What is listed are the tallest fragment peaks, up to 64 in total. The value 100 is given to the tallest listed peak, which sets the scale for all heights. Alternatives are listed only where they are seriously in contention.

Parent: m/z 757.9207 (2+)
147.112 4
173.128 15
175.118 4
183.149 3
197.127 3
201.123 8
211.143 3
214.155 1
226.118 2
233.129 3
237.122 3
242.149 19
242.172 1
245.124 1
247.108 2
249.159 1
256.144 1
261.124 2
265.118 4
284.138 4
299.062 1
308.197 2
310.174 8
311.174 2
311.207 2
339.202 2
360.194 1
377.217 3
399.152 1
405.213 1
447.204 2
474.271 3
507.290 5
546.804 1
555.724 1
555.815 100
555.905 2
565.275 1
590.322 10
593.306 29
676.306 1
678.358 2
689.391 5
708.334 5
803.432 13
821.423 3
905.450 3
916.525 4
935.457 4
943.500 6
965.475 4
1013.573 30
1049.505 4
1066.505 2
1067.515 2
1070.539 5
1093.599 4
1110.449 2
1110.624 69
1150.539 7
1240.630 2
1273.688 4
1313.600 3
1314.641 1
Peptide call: AGIYPPINVGASLSR [0.99]
Formula: C68H111N19O20 | Theoretical neutral mass: 1513.8253 Da | Mass error: +1.0 ppm | Intensity explained: 69% | Backbone bonds with an ion: 8 of 14 | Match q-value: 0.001 | Neutral mass: 1513.827 Da | Order not shown by the fragments: A1-I3, G10-S14
Assignments:
147.112 4 n/a
173.128 15 int. SL-CO
175.118 4 y1
183.149 3 int. PI-CO
197.127 3 n/a
201.123 8 int. SL
211.143 3 int. PI
214.155 1 a3
226.118 2 n/a
233.129 3 int. YP-CO
237.122 3 n/a
242.149 19 b3
242.172 1 n/a
245.124 1 y2-NH3
247.108 2 n/a
249.159 1 n/a
256.144 1 n/a
261.124 2 int. YP
265.118 4 n/a
284.138 4 n/a
299.062 1 n/a
308.197 2 int. PPI
310.174 8 n/a
311.174 2 n/a
311.207 2 n/a
339.202 2 n/a
360.194 1 n/a
377.217 3 a4
399.152 1 n/a
405.213 1 b4
447.204 2 n/a
474.271 3 n/a
507.290 5 y10++
546.804 1 y11-H2O++
555.724 1 n/a
555.815 100 y11++
555.905 2 n/a
565.275 1 n/a
590.322 10 y6
593.306 29 n/a
676.306 1 n/a
678.358 2 n/a
689.391 5 y7
708.334 5 n/a
803.432 13 y8
821.423 3 n/a
905.450 3 n/a
916.525 4 y9
935.457 4 n/a
943.500 6 n/a
965.475 4 n/a
1013.573 30 y10
1049.505 4 n/a
1066.505 2 n/a
1067.515 2 n/a
1070.539 5 n/a
1093.599 4 y11-NH3
1110.449 2 n/a
1110.624 69 y11
1150.539 7 n/a
1240.630 2 n/a
1273.688 4 y12
1313.600 3 n/a
1314.641 1 n/a

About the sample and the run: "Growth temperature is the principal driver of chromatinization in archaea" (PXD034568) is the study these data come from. Protease for the digest: trypsin. How were the spectra acquired? On Q Exactive, using HCD.